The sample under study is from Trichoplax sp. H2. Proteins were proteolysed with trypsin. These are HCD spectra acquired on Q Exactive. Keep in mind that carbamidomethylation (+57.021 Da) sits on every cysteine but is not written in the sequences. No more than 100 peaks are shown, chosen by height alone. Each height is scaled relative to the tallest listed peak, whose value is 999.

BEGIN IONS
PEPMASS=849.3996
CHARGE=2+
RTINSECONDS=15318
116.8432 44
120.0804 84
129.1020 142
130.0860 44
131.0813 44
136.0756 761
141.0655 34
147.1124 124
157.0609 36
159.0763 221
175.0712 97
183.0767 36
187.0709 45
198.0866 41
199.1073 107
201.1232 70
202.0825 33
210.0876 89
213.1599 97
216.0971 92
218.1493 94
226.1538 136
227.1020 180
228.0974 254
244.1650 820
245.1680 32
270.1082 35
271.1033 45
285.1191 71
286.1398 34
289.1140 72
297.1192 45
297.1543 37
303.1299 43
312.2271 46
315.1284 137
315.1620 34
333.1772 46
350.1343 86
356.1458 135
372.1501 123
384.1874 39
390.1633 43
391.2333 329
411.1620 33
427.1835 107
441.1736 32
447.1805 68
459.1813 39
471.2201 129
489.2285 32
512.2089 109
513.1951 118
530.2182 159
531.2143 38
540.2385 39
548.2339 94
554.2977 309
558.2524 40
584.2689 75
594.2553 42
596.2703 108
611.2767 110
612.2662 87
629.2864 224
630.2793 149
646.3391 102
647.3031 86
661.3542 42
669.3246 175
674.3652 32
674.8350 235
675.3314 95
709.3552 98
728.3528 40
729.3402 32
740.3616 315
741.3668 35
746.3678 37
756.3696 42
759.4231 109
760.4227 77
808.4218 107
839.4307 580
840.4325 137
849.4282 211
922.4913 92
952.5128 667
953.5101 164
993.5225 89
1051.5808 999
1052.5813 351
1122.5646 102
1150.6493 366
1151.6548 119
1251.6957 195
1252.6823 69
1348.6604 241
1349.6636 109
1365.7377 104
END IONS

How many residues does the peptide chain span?
A total of 15 residues.

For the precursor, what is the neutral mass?
M = (m/z − 1.00728) × 2 = 1696.785 Da.

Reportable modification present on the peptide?
No, there is none to report.

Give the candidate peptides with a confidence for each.
DAYPEEAYIAELDAK (0.99)

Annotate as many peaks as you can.
129.10 [y1-H2O+] | 130.09 [y1-NH3+] | 136.08 [imm(Y)] | 147.11 [y1+] | 159.08 [a2+] | 187.07 [b2+] | 201.12 [y2-NH3+] | 218.15 [y2+] | 315.16 [y3-H2O+] | 333.18 [y3+] | 350.13 [b3+] | 356.15 [int PEE] | 390.16 [int YPE] | 427.18 [int PEEA] | 646.34 [y6+] | 674.84 [y12++] | 675.33 [y12++ iso1] | 756.37 [y13++] | 759.42 [y7+] | 760.42 [y7+ iso1] | 922.49 [y8+] | 993.52 [y9+] | 1122.56 [y10+] | 1348.66 [y12+] | 1349.66 [y12+ iso1]
Apparently also in the isolation window: ASSSNTVVIVADYFPK (2+, m/z 849.44): 244.17 [y2+] | 391.23 [y3+] | 447.18 [b5+] | 548.23 [b6+] | 554.30 [y4+] | 669.32 [y5+] | 740.36 [y6+] | 746.37 [b8+] | 839.43 [y7+] | 952.51 [y8+] | 1051.58 [y9+] | 1150.65 [y10+] | 1251.70 [y11+] | 1365.74 [y12+]